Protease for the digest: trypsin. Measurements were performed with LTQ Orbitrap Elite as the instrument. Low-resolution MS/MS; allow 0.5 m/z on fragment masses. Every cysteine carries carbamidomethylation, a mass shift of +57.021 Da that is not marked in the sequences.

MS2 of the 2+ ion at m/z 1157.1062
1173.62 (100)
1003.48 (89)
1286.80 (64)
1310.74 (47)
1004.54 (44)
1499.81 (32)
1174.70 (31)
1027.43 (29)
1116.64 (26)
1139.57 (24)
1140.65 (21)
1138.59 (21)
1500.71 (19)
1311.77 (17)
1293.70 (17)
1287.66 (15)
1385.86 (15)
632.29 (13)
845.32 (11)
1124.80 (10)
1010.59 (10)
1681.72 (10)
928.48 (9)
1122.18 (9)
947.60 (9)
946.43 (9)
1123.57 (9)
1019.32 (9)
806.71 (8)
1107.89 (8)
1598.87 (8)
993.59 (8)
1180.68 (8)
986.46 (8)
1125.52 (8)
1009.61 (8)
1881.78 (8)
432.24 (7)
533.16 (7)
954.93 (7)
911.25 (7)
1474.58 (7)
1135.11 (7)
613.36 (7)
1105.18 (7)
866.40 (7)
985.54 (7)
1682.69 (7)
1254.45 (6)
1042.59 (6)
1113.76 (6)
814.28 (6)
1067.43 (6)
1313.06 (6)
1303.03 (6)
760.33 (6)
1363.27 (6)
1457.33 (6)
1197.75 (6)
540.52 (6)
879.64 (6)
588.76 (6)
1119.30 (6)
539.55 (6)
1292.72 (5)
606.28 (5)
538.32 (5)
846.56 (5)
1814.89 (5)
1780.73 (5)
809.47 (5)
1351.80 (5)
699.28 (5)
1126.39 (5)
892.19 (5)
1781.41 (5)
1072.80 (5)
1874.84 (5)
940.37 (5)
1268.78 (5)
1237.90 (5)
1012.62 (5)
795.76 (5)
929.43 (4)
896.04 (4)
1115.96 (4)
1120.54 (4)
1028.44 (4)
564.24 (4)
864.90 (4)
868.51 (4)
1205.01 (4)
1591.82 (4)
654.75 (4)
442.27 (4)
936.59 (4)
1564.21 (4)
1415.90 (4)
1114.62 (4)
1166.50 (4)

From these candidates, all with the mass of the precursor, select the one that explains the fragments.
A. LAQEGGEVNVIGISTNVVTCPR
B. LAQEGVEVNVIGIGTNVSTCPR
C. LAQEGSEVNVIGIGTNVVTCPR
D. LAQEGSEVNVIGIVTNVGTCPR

The peptide is LAQEGSEVNVIGIGTNVVTCPR (C). Matched b and y ions by option: 13 for A, 8 for B, 25 for C and 21 for D.

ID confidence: 99%
Peak annotations:
- 432.24: y3
- 533.16: y4
- 632.29: y5
- 845.32: y7
- 946.43: y8
- 1003.48: y9
- 1116.64: y10
- 1173.62: y11
- 1286.80: y12
- 1385.86: y13
- 1499.81: y14
- 1598.87: y15
- 1814.89: y17
- 936.59: y18 2+
- 442.27: b4
- 814.28: b8
- 928.48: b9
- 1027.43: b10
- 1140.65: b11
- 1197.75: b12
- 1310.74: b13
- 985.54: y9-H2O
- 986.46: y9-NH3
- 1268.78: y12-H2O
- 1009.61: b10-H2O
- 1010.59: b10-NH3
- 1123.57: b11-NH3
- 1180.68: b12-NH3
- 1292.72: b13-H2O
- 1293.70: b13-NH3
- 1004.54: y9 M+1
- 1028.44: b10 M+1
- 1174.70: y11 M+1
- 1287.66: y12 M+1
- 1311.77: b13 M+1
- 1500.71: y14 M+1